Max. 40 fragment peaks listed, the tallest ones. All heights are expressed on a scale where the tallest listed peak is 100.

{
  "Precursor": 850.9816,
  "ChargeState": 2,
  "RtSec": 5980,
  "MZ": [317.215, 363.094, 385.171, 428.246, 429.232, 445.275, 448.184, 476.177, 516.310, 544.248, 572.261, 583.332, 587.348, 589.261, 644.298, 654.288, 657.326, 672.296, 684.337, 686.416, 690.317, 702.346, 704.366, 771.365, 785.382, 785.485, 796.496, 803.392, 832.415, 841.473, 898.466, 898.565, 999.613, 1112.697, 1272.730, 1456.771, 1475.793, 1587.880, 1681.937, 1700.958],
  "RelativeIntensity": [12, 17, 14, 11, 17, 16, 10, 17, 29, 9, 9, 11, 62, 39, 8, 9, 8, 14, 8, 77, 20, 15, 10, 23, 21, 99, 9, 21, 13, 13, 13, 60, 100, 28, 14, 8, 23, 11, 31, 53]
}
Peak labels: 317.215: y3 +LGK, 445.275: y4 +Q, 516.310: y5 +A, 587.348: y6 +A, 686.416: y7 +V, 785.485: y8 +V, 898.565: y9 +I, 999.613: y10 +T, 1112.697: y11 +L, 1272.730: y12 +C[Carbamidomethyl], 1587.880: y15 +LSD, 429.232: b4, 589.261: b5 +C[Carbamidomethyl], 702.346: b6 +L, 803.392: b7 +T, 428.246: y4-17, 1456.771: y14-18, 684.337: b6-18, 785.382: b7-18, 898.466: b8-18, 1700.958: parent, 363.094: internal SDC[Carbamidomethyl], 476.177: internal LSDC[Carbamidomethyl]
Possible identities:
- LLSDC[Carbamidomethyl]LTIVVAAQLGK: near certain, 99%
Modifications: carbamidomethylation on C5
Elemental formula: C75H133N19O23S
Monoisotopic mass: 1699.9542 Da
Mass error: -3.3 ppm
Explained intensity: 76%
Residues whose order the peaks leave open: L2-D4, L14-K16

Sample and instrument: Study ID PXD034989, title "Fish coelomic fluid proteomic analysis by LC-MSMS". Proteins were cut into peptides with trypsin. Instrument: timsTOF Pro.